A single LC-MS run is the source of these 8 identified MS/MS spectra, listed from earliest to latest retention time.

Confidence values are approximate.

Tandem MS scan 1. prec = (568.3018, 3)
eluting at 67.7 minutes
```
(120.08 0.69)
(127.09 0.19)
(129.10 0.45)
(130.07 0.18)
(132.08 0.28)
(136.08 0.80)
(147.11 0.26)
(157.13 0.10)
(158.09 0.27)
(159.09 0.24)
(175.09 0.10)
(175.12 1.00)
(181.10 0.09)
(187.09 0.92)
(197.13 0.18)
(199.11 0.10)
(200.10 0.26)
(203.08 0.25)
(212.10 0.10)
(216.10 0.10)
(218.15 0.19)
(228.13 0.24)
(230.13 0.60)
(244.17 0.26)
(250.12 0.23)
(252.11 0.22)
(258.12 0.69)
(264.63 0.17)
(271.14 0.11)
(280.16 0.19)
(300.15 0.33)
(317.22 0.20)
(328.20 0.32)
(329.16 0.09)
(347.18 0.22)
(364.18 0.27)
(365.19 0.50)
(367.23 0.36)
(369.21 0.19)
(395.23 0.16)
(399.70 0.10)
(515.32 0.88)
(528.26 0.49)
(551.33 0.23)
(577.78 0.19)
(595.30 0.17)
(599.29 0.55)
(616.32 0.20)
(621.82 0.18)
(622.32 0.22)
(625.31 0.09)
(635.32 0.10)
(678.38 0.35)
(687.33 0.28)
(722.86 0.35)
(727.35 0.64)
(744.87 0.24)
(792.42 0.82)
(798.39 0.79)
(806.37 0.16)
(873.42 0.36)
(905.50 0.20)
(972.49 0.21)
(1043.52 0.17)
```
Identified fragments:
* 147.11 = y1 +K
* 218.15 = y2 +A
* 317.22 = y3 +V
* 515.32 = y5 +PT
* 678.38 = y6 +Y
* 792.42 = y7 +N
* 905.50 = y8 +I
* 252.11 = b2 +HN
* 365.19 = b3 +I
* 528.26 = b4 +Y
* 264.63 = b4^2+
* 599.29 = b5 +A
* 300.15 = b5^2+
* 727.35 = b6 +Q
* 364.18 = b6^2+
* 798.39 = b7 +A
* 399.70 = b7^2+
* 129.10 = y1-18
* 347.18 = b3-18
* 271.14 = int AQA
* 369.21 = int PTVA
* 136.08 = imm. Y
Best match: HNIYAQAINYPTVAK (firm, 99%)
Molecular formula: C78H119N21O22
Calculated monoisotopic mass: 1701.8839 Da
Error: -0.2 ppm
From protein: 5-aminolevulinate synthase (NEMVEDRAFT_v1g90289, A7RQQ4)

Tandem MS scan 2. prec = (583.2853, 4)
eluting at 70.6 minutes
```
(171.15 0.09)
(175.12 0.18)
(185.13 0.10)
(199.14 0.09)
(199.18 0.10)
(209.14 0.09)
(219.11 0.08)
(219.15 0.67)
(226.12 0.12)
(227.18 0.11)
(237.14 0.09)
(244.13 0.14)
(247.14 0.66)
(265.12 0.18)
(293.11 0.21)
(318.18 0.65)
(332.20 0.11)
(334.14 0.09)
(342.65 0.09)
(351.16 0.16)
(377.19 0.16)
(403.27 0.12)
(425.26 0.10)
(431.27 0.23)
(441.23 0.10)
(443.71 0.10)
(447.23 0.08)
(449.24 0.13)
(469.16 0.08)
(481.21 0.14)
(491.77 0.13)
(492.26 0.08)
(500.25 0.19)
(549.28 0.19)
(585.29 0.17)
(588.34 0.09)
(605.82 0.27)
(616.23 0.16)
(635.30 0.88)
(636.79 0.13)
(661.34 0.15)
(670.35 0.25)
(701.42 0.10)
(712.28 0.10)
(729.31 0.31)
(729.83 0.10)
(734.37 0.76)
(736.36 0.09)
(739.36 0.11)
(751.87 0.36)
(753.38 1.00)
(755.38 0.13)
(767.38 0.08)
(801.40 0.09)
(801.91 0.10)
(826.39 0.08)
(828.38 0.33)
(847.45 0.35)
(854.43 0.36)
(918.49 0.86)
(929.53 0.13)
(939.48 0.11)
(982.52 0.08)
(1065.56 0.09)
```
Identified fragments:
* 175.12 = y1 +R
* 425.26 = y3 +HL
* 585.29 = y4 +C(+57.02)
* 753.38 = y6 +PA
* 377.19 = y6^2+
* 854.43 = y7 +T
* 982.52 = y8 +K
* 491.77 = y8^2+
* 549.28 = y9^2+ +D
* 605.82 = y10^2+ +L
* 670.35 = y11^2+ +E
* 447.23 = y11^3+
* 751.87 = y12^2+ +Y
* 801.40 = y13^2+ +V
* 739.36 = y18^3+
* 469.16 = b4
* 616.23 = b5 +F
* 729.31 = b6 +L
* 828.38 = b7 +V
* 736.36 = y6-17
* 661.34 = y11-18^2+
* 712.28 = b6-17
* 801.91 = y13^2+ isotope
Best match: NC(+57.02)GHFLVYELDKTPAC(+57.02)HLR (firm, 99%)
Molecular formula: C102H156N30O29S2
Calculated monoisotopic mass: 2329.1096 Da
Error: +1.1 ppm
From protein: UMOD/GP2/OIT3-like D8C domain-containing protein (NEMVEDRAFT_v1g242253, A7S1S9)

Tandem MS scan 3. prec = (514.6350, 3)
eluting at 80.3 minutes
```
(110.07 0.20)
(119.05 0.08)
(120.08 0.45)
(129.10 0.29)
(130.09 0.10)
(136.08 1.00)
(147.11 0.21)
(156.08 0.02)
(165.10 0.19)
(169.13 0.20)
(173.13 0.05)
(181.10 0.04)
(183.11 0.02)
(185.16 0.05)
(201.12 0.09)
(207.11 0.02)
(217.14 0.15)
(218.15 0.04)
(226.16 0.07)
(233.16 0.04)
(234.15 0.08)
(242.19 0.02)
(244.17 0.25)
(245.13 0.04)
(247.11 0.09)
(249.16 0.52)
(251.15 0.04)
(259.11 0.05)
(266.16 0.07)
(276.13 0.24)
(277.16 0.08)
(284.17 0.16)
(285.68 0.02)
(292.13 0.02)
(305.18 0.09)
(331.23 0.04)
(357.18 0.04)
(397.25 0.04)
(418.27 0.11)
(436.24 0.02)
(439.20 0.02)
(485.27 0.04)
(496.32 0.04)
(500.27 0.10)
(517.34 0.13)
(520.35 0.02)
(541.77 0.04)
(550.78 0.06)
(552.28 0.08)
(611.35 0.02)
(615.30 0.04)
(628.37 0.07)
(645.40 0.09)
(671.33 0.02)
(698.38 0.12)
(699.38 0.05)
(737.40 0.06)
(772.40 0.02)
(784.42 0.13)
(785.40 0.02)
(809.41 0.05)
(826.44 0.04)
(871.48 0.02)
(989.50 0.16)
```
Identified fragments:
* 147.11 = y1 +K
* 234.15 = y2 +S
* 305.18 = y3 +A
* 418.27 = y4 +L
* 517.34 = y5 +V
* 645.40 = y6 +Q
* 242.19 = b2 +LK
* 485.27 = b4 +QD
* 784.42 = b7 +LAD
* 129.10 = y1-18
* 130.09 = y1-17
* 201.12 = y4-17^2+
* 628.37 = y6-17
Best match: LKQDLADLQVLASK (firm, 99%)
Molecular formula: C68H120N18O22
Calculated monoisotopic mass: 1540.8825 Da
Error: +0.5 ppm
From protein: Tetratricopeptide repeat protein 38 (NEMVEDRAFT_v1g141816, A7T1J3)
Looks chimeric with: YIFQYQSDVIHK (3+), giving y2 284.17, y3 397.25, y4 496.32, b4 552.28, y5 611.35, y6 698.38, y7 826.44, y8 989.50

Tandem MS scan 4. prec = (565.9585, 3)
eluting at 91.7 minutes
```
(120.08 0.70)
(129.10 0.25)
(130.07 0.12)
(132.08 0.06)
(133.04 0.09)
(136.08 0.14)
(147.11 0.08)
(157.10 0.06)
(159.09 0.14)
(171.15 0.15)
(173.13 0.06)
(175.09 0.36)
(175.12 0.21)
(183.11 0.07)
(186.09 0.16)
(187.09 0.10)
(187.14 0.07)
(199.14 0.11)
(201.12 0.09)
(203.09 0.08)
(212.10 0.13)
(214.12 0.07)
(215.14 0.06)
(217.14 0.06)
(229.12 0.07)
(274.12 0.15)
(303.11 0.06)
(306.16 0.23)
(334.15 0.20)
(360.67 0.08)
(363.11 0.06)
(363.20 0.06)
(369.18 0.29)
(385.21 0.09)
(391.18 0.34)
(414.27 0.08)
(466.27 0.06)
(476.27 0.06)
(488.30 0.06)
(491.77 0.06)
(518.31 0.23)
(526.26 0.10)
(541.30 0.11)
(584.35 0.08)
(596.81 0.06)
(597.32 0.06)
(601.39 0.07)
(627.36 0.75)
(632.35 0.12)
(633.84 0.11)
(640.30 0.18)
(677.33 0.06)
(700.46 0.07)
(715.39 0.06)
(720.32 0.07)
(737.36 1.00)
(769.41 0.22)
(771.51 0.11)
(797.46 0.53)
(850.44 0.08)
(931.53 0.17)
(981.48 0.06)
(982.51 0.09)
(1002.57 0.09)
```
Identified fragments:
* 175.12 = y1 +R
* 363.20 = y3 +ST
* 526.26 = y4 +Y
* 640.30 = y5 +N
* 737.36 = y6 +P
* 369.18 = y6^2+
* 850.44 = y7 +I
* 981.48 = y8 +M
* 199.14 = b2 +VV
* 584.35 = b6
* 715.39 = b7 +M
* 720.32 = y6-17
* 360.67 = y6-17^2+
* 171.15 = a2
* 303.11 = int NGM
* 136.08 = imm. Y
Best match: VVITNGMMIPNYSTR (firm, 99%)
Molecular formula: C73H122N20O22S2
Calculated monoisotopic mass: 1694.8484 Da
Error: +3.1 ppm
From protein: Urocanate hydratase (NEMVEDRAFT_v1g239590, A7RNH9)

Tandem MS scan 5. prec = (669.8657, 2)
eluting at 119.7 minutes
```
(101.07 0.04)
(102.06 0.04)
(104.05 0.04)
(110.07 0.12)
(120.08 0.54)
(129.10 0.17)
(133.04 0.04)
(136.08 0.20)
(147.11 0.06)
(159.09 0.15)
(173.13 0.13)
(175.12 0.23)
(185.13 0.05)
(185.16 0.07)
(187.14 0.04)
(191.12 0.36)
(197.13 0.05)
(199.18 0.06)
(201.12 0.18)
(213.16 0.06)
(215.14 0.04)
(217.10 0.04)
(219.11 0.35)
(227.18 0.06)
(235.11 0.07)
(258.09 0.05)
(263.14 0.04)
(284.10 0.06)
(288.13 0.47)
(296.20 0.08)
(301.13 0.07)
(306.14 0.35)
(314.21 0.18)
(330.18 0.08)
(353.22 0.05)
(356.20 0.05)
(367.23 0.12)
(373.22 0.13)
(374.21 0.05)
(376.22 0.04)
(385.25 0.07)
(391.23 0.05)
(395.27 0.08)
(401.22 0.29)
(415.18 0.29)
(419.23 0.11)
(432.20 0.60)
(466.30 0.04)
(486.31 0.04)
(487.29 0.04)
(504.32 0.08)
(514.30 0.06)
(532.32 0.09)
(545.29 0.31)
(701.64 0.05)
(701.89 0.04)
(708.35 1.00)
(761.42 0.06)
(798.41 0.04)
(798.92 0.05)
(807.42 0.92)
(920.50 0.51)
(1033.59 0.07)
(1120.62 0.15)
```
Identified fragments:
* 175.12 = y1 +R
* 432.20 = y3 +PC(+57.02)
* 545.29 = y4 +I
* 708.35 = y5 +Y
* 807.42 = y6 +V
* 920.50 = y7 +L
* 1033.59 = y8 +L
* 1120.62 = y9 +S
* 219.11 = b2 +AF
* 306.14 = b3 +S
* 419.23 = b4 +L
* 532.32 = b5 +L
* 415.18 = y3-17
* 288.13 = b3-18
* 401.22 = b4-18
* 514.30 = b5-18
* 191.12 = a2
* 391.23 = a4
* 504.32 = a5
* 173.13 = int SL-28
* 185.16 = int LV-28
* 199.18 = int LL-28
* 201.12 = int SL
* 213.16 = int LV
* 217.10 = int FS-18
* 227.18 = int LL
* 235.11 = int FS
* 258.09 = int PC(+57.02)
* 263.14 = int VY
* 296.20 = int SLL-18
* 314.21 = int SLL
* 374.21 = int YIP
* 376.22 = int LVY
* 120.08 = imm. F
* 133.04 = imm. C(cam)
* 136.08 = imm. Y
Best match: AFSLLVYIPC(+57.02)R (firm, 99%)
Molecular formula: C63H99N15O15S
Calculated monoisotopic mass: 1337.7166 Da
Error: +0.2 ppm
From protein: 1,4-alpha-glucan branching enzyme (NEMVEDRAFT_v1g165393, A7S1S6)

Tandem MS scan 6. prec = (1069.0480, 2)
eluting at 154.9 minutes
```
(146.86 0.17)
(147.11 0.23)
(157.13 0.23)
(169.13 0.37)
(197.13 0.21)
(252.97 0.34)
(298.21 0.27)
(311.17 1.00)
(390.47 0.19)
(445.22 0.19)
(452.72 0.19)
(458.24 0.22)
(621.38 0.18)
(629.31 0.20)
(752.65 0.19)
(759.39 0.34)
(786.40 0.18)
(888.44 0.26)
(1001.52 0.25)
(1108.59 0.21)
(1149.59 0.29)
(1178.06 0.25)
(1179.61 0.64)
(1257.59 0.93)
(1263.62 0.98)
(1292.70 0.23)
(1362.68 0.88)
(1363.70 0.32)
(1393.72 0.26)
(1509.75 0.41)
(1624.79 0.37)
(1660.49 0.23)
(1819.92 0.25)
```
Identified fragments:
* 147.11 = y1 +K
* 759.39 = y7
* 888.44 = y8 +E
* 1001.52 = y9 +I
* 1263.62 = y11 +DF
* 1362.68 = y12 +V
* 1509.75 = y13 +F
* 1819.92 = y16 +PVN
* 311.17 = int PVN
* 458.24 = int FPVN
Best match: GLFPVNFVDFIENNAELAK (good, 90%)
Molecular formula: C100H149N23O29
Calculated monoisotopic mass: 2136.0892 Da
Error: -3.6 ppm
From protein: SH3 domain-containing protein (NEMVEDRAFT_v1g23919, A7SC74)

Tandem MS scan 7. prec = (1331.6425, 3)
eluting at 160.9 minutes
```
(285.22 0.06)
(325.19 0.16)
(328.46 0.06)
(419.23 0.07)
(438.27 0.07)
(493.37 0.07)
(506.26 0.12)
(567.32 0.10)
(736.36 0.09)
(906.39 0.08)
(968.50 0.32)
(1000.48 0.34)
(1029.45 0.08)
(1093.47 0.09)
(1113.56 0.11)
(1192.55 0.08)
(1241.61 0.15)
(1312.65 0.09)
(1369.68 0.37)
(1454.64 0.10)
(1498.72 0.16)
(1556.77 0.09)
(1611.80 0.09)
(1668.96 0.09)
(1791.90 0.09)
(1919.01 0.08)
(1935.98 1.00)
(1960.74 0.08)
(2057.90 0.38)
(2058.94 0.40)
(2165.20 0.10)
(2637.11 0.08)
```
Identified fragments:
* 419.23 = y4
* 506.26 = y5 +S
* 736.36 = y7 +MV
* 1000.48 = y9 +TY
* 1113.56 = y10 +I
* 1241.61 = y11 +Q
* 1312.65 = y12 +A
* 1369.68 = y13 +G
* 1498.72 = y14 +E
* 1611.80 = y15 +L
* 1935.98 = y18 +PLN
* 968.50 = y18^2+
* 1093.47 = b9
* 1192.55 = b10 +V
* 2057.90 = b19
* 1029.45 = b19^2+
* 325.19 = int PLN
* 438.27 = int PLNL
Best match: MHTPNAFFFVDAMSSFGAVPLNLEGAQITYMVSSANK (good, 90%)
Molecular formula: C180H270N44O53S3
Calculated monoisotopic mass: 3991.8947 Da
Error: +2.7 ppm
From protein: Alanine--glyoxylate aminotransferase (NEMVEDRAFT_v1g170730, A7SHM7)

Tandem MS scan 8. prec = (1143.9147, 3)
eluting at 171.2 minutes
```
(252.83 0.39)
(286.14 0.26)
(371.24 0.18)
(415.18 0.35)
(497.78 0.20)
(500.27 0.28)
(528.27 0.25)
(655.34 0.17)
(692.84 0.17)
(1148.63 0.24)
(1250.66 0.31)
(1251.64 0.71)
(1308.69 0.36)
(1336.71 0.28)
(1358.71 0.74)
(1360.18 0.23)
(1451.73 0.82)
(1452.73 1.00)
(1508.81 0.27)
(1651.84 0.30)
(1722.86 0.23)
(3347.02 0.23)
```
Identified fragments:
* 1336.71 = y12
* 1451.73 = y13 +D
* 1651.84 = y15 +SL
* 1722.86 = y16 +A
* 1251.64 = y22^2+
* 1358.71 = y24^2+ +TI
* 286.14 = b3 +LGD
* 415.18 = b4 +E
* 528.27 = b5 +L
* 500.27 = a5
* 1452.73 = y13 isotope
Best match: LGDELWTIYEQVFLASLDSGKLDLATMC(+57.02)LK (good, 90%)
Molecular formula: C155H245N35O48S2
Calculated monoisotopic mass: 3428.7248 Da
Error: -0.7 ppm
From protein: ER membrane protein complex subunit 2 (NEMVEDRAFT_v1g110221, A7S9U3)

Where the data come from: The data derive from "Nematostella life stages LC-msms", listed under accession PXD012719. The sample material stems from Nematostella vectensis. Proteolytic enzyme: trypsin. MS2 spectra: HCD, acquired on Q Exactive.